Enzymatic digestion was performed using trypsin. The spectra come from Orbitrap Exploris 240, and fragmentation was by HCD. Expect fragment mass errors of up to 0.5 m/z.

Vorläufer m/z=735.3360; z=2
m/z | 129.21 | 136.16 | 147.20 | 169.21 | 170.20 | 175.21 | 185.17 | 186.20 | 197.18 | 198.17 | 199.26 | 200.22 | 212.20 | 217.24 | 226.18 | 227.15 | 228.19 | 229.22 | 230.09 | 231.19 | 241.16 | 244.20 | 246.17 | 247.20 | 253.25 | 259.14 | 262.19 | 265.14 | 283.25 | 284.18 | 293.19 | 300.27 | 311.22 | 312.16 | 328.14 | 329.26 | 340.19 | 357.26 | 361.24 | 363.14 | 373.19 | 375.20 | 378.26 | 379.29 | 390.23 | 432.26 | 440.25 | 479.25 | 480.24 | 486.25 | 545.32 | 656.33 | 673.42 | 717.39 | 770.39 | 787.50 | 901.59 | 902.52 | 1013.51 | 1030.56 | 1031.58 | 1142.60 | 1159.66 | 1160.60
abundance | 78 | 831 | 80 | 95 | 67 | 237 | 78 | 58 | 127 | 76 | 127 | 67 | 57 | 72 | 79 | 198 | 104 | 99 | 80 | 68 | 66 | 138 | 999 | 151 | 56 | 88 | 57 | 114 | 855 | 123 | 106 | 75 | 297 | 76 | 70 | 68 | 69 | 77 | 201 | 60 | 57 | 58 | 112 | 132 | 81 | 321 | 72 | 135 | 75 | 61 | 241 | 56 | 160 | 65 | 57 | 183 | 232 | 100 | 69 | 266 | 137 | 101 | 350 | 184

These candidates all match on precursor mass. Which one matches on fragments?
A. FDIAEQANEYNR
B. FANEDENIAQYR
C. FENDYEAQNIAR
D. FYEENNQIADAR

(D)
b and y ions matched to peaks: 1 for A, 1 for B, 2 for C and 12 for D.

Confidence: very strong, 99%
Peaks accounted for: 136.16: imm(Y) | 175.21: y1 | 246.17: y2 | 283.25: a2 | 293.19: b2-H2O | 311.22: b2 | 361.24: y3 | 432.26: y4 | 440.25: b3 | 545.32: y5 | 656.33: y6-NH3 | 673.42: y6 | 770.39: y7-NH3 | 787.50: y7 | 901.59: y8 | 902.52: y8+i | 1013.51: y9-NH3 | 1030.56: y9 | 1031.58: y9+i | 1142.60: y10-NH3 | 1159.66: y10 | 1160.60: y10+i